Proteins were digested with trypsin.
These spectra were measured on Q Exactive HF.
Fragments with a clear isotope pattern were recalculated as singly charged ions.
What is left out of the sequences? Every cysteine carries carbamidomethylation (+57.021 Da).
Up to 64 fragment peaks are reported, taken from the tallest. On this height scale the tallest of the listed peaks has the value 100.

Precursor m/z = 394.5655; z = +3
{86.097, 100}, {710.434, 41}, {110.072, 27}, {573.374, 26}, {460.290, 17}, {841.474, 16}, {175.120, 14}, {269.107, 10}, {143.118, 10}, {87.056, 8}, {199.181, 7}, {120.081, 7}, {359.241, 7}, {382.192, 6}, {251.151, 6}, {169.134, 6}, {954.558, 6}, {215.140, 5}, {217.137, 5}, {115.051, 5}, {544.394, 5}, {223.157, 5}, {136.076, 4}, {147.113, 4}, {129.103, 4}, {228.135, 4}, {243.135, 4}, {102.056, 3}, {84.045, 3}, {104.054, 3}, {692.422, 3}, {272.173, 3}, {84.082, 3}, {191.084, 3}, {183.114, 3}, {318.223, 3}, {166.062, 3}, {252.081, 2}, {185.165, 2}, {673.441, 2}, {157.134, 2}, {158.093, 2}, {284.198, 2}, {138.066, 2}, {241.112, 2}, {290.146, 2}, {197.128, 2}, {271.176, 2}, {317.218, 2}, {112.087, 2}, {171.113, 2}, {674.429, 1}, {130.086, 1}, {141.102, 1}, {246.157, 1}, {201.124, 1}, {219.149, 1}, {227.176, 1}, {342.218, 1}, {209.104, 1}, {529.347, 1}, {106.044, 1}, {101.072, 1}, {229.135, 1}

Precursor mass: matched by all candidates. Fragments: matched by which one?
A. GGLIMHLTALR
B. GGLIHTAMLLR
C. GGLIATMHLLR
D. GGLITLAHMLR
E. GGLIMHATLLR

A = GGLIMHLTALR. Matching the b and y ions to the spectrum gives 9 for A, 5 for B, 5 for C, 5 for D and 7 for E.

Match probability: 0.99
Explained peaks: 86.097 -> imm L/I, 710.434 -> y6, 110.072 -> imm H, 573.374 -> y5, 460.290 -> y4, 841.474 -> y7, 175.120 -> y1, 269.107 -> int. MH, 143.118 -> int. GL-28, 87.056 -> a2, 199.181 -> int. LI-28, 359.241 -> y3, 382.192 -> int. IMH, 251.151 -> int. HL, 954.558 -> y8, 215.140 -> int. LT, 115.051 -> b2, 223.157 -> int. HL-28, 228.135 -> b3, 104.054 -> imm M, 692.422 -> y6-18, 158.093 -> y1-17, 284.198 -> int. GLI, 241.112 -> int. MH-28, 197.128 -> int. LT-18, 271.176 -> y2-17, 112.087 -> imm R-17, 171.113 -> int. GL, 227.176 -> int. LI, 342.218 -> y3-17